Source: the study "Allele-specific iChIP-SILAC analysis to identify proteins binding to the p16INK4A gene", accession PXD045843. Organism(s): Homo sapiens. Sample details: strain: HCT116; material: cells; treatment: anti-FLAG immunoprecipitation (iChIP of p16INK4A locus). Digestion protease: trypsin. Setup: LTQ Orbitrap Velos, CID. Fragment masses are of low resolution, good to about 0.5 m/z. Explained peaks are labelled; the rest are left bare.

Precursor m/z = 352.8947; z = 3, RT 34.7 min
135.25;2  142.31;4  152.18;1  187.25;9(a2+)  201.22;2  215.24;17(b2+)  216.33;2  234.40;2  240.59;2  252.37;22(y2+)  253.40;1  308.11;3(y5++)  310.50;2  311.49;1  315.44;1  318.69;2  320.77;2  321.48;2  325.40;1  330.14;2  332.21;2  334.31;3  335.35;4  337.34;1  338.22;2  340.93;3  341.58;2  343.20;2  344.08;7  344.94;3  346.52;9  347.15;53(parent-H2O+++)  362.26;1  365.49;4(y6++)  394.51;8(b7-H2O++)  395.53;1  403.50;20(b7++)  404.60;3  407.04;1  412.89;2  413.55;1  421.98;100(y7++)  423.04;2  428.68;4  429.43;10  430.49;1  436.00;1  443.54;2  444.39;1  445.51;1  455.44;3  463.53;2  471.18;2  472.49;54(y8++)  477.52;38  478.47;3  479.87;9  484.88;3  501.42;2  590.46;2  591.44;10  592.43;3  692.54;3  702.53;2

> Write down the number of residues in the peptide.
9 amino acid residues.

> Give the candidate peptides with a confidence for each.
LTLDK[+6.0201]LDVK[+6.0201]
Assignment confidence: 0.98